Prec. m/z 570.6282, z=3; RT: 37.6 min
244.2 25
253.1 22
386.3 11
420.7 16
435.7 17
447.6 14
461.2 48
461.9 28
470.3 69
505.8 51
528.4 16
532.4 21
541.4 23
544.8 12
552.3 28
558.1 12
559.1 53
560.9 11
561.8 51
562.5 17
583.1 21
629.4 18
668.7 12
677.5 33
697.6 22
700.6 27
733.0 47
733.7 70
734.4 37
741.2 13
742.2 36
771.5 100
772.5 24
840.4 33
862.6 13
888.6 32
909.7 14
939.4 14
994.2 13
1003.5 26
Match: LNAGGDPNTVAAEE[Methyl]LPK
ID confidence: tentative
Other possibilities: LNAGGDPNTVAAE[Methyl]ELPK (tentative)
Neutral mass: 1708.863 Da
Assignments, taking the likeliest candidate:
244.2 25 y2
253.1 22 none
386.3 11 y7++
420.7 16 b9++
435.7 17 y8++
447.6 14 none
461.2 48 b10-H2O++
461.9 28 none
470.3 69 b10++
505.8 51 b11++
528.4 16 none
532.4 21 b12-H2O++
541.4 23 b12++
544.8 12 none
552.3 28 none
558.1 12 none
559.1 53 none
560.9 11 none
561.8 51 none
562.5 17 none
583.1 21 y11-H2O++
629.4 18 y5
668.7 12 none
677.5 33 b14++
697.6 22 y14-H2O++
700.6 27 y6
733.0 47 none
733.7 70 b15++
734.4 37 none
741.2 13 none
742.2 36 y15++
771.5 100 y7
772.5 24 y7 M+1
840.4 33 b9
862.6 13 none
888.6 32 none
909.7 14 none
939.4 14 b10
994.2 13 none
1003.5 26 none

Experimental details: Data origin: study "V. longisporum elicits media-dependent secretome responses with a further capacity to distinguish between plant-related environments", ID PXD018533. The origin of the sample is Verticillium longisporum. Conditions of this sample: strain: Vl43; material: culture supernatant (exoproteome); medium: simulated xylem medium; time: 4 days in test medium after 4 days pre-culture. Proteins were proteolysed with trypsin. Instrument = LTQ Orbitrap Velos; fragmentation = CID. Fragment m/z values are accurate only to about 0.5.